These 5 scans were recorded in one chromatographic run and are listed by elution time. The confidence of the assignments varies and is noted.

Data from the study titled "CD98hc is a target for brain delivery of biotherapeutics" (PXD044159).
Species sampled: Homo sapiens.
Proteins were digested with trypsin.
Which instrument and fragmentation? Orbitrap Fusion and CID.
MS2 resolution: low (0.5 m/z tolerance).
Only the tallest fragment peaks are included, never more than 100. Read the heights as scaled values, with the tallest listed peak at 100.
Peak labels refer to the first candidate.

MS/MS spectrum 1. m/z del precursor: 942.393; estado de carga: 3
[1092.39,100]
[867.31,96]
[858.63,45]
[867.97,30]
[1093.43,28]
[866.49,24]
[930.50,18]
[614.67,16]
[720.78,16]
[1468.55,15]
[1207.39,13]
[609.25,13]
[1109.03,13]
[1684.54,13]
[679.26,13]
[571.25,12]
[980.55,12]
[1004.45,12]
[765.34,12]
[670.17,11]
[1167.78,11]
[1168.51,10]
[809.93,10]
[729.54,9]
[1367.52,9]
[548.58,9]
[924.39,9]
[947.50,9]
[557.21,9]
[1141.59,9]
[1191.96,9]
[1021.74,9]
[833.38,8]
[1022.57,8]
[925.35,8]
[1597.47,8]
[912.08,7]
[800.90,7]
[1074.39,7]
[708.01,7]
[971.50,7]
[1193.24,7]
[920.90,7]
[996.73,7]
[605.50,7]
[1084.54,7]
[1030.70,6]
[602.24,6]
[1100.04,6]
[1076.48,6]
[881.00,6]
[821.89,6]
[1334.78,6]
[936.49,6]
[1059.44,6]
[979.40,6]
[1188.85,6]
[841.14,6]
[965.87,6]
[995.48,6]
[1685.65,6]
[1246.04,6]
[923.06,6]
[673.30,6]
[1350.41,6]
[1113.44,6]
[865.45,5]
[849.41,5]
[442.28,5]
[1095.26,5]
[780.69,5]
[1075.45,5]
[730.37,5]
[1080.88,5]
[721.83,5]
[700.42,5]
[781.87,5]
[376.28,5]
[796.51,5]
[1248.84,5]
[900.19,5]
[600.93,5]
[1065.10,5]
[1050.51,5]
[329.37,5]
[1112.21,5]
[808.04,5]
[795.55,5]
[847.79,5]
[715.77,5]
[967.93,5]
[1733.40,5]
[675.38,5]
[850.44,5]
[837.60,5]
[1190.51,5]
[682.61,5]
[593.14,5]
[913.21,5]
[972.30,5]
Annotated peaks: [(609.25, "y4"), (765.34, "y6 +GV"), (866.49, "y7 +T"), (995.48, "y8 +E"), (1092.39, "y9 +P"), (1207.39, "y10 +D"), (1367.52, "y11 +C[+57.0215]"), (1468.55, "y12 +T"), (1684.54, "y14 +SE"), (329.37, "b1 +[+229.1629]-V"), (442.28, "b2 +L"), (673.30, "b4 +C[+57.0215]A"), (833.38, "b5 +C[+57.0215]"), (947.50, "b6 +N"), (1004.45, "b7 +G"), (1141.59, "b8 +H"), (571.25, "b8++"), (614.67, "b9++ +S"), (679.26, "b10++ +E"), (809.93, "b12++ +TC[+57.0215]"), (867.31, "b13++ +D"), (980.55, "b15++ +PE"), (1059.44, "b17++ +TG"), (1109.03, "b18++ +V"), (1246.04, "b20++ +C[+57.0215]N"), (1074.39, "y9-H2O"), (930.50, "b6-NH3"), (720.78, "b11-H2O++"), (858.63, "b13-H2O++"), (1093.43, "y9 13C"), (1685.65, "y14 13C")]
Likeliest peptide: [+229.1629]-VLC[+57.0215]AC[+57.0215]NGHSETC[+57.0215]DPETGVC[+57.0215]NC[+57.0215]R (confidence 0.99)

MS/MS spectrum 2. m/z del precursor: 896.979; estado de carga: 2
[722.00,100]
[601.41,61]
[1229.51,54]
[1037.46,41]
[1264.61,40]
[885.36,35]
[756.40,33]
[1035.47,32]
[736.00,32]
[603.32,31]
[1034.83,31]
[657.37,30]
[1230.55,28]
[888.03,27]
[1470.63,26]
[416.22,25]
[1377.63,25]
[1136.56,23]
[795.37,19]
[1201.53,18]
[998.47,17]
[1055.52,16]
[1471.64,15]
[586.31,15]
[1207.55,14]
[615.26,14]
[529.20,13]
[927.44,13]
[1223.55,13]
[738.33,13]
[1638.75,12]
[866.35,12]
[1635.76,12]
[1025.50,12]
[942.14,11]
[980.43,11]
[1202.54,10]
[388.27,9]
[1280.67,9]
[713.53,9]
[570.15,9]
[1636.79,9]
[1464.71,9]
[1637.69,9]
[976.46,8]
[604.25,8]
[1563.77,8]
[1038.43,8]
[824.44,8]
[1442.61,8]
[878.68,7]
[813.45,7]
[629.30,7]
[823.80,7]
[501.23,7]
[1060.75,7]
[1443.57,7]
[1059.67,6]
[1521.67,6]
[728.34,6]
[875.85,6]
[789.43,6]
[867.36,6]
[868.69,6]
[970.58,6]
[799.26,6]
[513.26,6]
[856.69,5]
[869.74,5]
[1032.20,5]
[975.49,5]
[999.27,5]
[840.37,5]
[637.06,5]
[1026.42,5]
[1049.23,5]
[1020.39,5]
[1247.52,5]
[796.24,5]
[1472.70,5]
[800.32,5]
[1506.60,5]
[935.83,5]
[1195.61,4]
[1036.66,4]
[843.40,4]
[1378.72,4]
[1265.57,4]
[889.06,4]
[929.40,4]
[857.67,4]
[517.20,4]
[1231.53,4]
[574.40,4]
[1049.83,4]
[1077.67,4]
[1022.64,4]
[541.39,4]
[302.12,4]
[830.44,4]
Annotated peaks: [(513.26, "y5"), (570.15, "y6 +G"), (738.33, "y8 +PA"), (866.35, "y10 +AG"), (980.43, "y11 +N"), (1037.46, "y12 +G"), (1136.56, "y13 +V"), (1207.55, "y14 +A"), (1264.61, "y15 +G"), (1377.63, "y16 +I"), (416.22, "b2 +[+229.1629]-GE"), (529.20, "b3 +I"), (586.31, "b4 +G"), (657.37, "b5 +A"), (756.40, "b6 +V"), (813.45, "b7 +G"), (927.44, "b8 +N"), (998.47, "b9 +A"), (1055.52, "b10 +G"), (1223.55, "b12 +PA"), (1280.67, "b13 +G"), (1464.71, "b15 +P[+15.9949]A"), (1521.67, "b16 +G"), (1020.39, "y12-NH3"), (1247.52, "y15-NH3"), (388.27, "a2"), (501.23, "a3"), (629.30, "a5"), (728.34, "a6"), (970.58, "a9"), (1195.61, "a12"), (795.37, "y9 or b7-H2O"), (888.03, "p-H2O++"), (867.36, "y10 13C"), (1038.43, "y12 13C"), (1265.57, "y15 13C"), (1378.72, "y16 13C")]
Likeliest peptide: [+229.1629]-GEIGAVGNAGPAGP[+15.9949]AGPR (confidence 0.75)

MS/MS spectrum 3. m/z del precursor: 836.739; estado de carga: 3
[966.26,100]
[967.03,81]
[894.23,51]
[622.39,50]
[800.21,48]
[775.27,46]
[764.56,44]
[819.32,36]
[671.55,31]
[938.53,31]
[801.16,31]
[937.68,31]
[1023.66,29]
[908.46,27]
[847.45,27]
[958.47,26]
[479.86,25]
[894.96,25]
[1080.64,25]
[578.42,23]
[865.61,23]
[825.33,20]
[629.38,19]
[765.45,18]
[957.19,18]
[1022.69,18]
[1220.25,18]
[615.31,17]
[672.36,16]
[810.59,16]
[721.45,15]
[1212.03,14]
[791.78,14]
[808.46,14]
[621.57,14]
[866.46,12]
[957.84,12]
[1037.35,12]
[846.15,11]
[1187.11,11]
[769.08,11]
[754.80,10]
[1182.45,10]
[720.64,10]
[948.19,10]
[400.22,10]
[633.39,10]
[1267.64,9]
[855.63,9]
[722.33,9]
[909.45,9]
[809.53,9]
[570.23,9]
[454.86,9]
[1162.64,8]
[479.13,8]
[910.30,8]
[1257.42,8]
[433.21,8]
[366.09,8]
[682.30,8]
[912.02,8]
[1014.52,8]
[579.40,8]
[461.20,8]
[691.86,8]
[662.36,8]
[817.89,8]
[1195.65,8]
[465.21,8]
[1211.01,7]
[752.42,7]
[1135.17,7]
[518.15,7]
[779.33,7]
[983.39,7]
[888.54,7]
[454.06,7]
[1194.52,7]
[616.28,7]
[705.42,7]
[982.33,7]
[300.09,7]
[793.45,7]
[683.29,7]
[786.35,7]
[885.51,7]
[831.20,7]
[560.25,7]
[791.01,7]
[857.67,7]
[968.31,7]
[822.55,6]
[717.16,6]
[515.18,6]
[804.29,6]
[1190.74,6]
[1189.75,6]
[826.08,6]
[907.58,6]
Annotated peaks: [(433.21, "y2 +GK[+229.1629]"), (662.36, "y4 +ND"), (400.22, "y5++ +H"), (671.55, "y10++"), (764.56, "y12++ +SV"), (800.21, "y13++ +A"), (865.61, "y14++ +M"), (894.23, "y15++ +G"), (937.68, "y16++ +S"), (966.26, "y17++ +G"), (1022.69, "y18++ +L"), (682.30, "y18+++"), (465.21, "b4"), (779.33, "b8"), (855.63, "b17++"), (560.25, "b5-H2O"), (578.42, "b5 or y8++"), (720.64, "y19+++ or y11++")]
Likeliest peptide: VSYDLGSGMASVVSNQNHNDGK[+229.1629] (confidence 0.99)

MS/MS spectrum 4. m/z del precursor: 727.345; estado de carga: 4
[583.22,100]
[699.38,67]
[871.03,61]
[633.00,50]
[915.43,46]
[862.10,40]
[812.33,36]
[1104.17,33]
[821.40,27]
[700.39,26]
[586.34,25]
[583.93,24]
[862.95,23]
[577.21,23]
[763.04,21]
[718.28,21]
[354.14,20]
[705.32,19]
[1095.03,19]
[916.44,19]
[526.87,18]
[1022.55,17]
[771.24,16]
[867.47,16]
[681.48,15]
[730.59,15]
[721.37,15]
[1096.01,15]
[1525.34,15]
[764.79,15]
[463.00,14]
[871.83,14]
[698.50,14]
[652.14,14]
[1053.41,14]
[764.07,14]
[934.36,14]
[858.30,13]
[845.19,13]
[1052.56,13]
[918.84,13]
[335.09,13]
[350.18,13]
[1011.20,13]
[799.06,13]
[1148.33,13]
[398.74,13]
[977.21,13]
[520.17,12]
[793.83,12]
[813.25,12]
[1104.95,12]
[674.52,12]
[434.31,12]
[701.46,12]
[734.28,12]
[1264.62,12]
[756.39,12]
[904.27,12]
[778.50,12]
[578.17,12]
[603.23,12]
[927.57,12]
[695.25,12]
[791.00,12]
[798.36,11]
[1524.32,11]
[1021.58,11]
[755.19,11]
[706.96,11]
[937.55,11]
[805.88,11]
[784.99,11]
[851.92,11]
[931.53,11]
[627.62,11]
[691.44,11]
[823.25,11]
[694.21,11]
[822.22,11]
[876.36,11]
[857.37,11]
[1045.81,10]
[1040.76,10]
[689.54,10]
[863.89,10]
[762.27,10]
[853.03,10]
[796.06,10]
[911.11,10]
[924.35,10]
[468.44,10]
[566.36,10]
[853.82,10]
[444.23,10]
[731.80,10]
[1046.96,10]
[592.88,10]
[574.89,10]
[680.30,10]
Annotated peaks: [(335.09, "y2 +C[+57.0215]R"), (520.17, "y4 +NA"), (577.21, "y5 +G"), (705.32, "y6 +Q"), (934.36, "y9 +AGT"), (821.40, "y15++"), (871.03, "y16++ +V"), (927.57, "y17++ +I"), (1104.17, "y21++"), (586.34, "b3 +[+229.1629]-EQV"), (699.38, "b4 +L"), (867.47, "b6 +PA"), (1052.56, "b8 +GQ"), (583.22, "b9++ +I"), (1264.62, "b10 +V"), (633.00, "b10++"), (812.33, "y15-H2O++"), (578.17, "y5 13C"), (700.39, "b4 13C")]
Likeliest peptide: [+229.1629]-EQVLPAGQIVNC[+57.0215]DC[+57.0215]SAAGTQGNAC[+57.0215]R selected as M+1 (confidence 0.98)

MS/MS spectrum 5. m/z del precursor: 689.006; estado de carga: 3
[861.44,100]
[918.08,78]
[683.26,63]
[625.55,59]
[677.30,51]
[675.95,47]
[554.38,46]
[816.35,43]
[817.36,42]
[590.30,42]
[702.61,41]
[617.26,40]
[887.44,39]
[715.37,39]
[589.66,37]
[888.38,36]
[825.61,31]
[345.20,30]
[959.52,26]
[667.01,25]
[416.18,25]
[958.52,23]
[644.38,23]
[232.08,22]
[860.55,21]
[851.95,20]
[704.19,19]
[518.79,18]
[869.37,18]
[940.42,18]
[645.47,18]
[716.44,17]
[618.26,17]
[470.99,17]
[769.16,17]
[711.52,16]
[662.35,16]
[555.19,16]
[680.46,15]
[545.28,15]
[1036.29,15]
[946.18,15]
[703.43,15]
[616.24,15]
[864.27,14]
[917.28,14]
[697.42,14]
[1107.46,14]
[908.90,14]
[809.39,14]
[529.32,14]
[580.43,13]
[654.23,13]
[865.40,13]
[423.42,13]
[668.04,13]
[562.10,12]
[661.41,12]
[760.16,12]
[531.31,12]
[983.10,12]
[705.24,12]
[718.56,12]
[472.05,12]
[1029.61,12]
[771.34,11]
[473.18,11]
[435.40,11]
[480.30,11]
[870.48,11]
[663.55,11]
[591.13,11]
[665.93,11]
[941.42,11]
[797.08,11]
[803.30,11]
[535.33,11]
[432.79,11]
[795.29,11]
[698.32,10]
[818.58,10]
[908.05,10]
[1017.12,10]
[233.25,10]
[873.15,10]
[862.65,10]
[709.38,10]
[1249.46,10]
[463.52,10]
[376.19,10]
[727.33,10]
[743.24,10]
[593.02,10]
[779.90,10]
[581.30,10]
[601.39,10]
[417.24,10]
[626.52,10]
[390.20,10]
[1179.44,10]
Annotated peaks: [(232.08, "y2 +GR"), (345.20, "y3 +L"), (416.18, "y4 +A"), (529.32, "y5 +L"), (644.38, "y6 +D"), (715.37, "y7 +A"), (816.35, "y8 +T"), (887.44, "y9 +A"), (958.52, "y10 +A"), (1029.61, "y11 +A"), (601.39, "y13++ +N[+0.9840]G"), (390.20, "b1 +[+229.1629]-C[+57.0215]"), (617.26, "b4 +GGL"), (864.27, "b6 +SC[+57.0215]"), (1036.29, "b8 +N[+0.9840]G"), (1107.46, "b9 +A"), (554.38, "b9++"), (589.66, "b10++ +A"), (1249.46, "b11 +A"), (625.55, "b11++"), (675.95, "b12++ +T"), (711.52, "b13++ +A"), (825.61, "b15++ +DL"), (946.18, "b18++ +ALG"), (683.26, "p-H2O+++"), (417.24, "y4 13C"), (618.26, "b4 13C"), (716.44, "y7 13C")]
Likeliest peptide: [+229.1629]-C[+57.0215]GGLSC[+57.0215]N[+0.9840]GAAATADLALGR (confidence 0.90)